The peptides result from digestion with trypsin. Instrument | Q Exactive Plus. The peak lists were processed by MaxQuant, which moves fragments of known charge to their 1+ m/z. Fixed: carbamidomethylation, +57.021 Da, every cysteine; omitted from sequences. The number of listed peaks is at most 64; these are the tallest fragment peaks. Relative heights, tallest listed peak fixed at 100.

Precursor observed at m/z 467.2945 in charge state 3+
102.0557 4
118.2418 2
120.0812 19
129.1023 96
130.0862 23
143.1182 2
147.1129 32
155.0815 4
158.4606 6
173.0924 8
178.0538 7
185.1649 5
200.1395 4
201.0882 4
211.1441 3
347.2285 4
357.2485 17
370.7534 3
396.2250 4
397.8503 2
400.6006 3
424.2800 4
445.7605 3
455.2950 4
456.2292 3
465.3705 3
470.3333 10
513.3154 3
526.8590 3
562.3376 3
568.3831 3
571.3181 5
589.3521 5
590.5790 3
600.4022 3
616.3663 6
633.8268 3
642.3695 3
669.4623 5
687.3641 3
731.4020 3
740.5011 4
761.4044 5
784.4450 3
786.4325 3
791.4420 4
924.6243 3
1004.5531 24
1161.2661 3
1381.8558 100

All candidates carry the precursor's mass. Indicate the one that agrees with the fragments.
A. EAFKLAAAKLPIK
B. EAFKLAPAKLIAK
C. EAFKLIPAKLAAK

Candidate A: EAFKLAAAKLPIK. b and y ions that find a matching peak: 11 for A, 7 for B and 5 for C.

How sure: 99%
Peak labels:
mz,ion
102.0557,a1
120.0812,F immonium
129.1023,y1-H2O
130.0862,y1-NH3
147.1129,y1
173.0924,a2
201.0882,b2
357.2485,y3
370.7534,y7 2+
400.6006,y11 3+
424.2800,y12 3+
470.3333,y4
513.3154,b10-H2O 2+
526.8590,y10 2+
562.3376,b11-NH3 2+
571.3181,b5-H2O
600.4022,y11 2+
642.3695,b6-H2O
669.4623,y6
731.4020,b7
740.5011,y7
784.4450,b8-H2O
924.6243,y9